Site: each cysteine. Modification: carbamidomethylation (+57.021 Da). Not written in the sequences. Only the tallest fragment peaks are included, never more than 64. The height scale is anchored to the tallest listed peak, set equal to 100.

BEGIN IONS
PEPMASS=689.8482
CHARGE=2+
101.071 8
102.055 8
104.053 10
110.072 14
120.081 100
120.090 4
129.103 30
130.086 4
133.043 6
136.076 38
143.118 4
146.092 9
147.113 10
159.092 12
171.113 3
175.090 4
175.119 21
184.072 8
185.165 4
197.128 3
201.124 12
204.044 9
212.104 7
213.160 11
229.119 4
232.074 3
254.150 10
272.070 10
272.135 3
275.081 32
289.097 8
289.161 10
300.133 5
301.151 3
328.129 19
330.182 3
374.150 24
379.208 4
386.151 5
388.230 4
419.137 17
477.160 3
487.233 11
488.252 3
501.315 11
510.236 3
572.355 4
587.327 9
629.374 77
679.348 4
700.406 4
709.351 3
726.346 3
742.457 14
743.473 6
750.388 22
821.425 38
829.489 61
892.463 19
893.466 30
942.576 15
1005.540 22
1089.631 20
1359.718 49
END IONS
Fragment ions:
  175.119 y1+ +R
  379.208 y3+ +FG
  679.348 y6+ +NSV
  750.388 y7+ +A
  821.425 y8+ +A
  892.463 y9+ +A
  1005.540 y10+ +L
  204.044 b1+ +(carb)-C
  275.081 b2+ +A
  374.150 b3+ +V
  487.233 b4+ +L
  301.151 internal NSV
  120.081 imm F
  133.043 imm C(cam)
Likeliest peptide: (carb)-CAVLAAANSVFGR
Certainty: fairly high
Mods: carbamylation on the N-terminus
Chemical formula: C58H95N19O18S
Protein match: DNA replication licensing factor MCM5 (NEMVEDRAFT_v1g238608, A7RIT1)
Taxon: Nematostella vectensis

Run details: This sample is of Nematostella vectensis origin. For digestion, trypsin was used. Measured on Q Exactive. Fragment m/z values are singly charged equivalents where a charge could be assigned, and as recorded otherwise.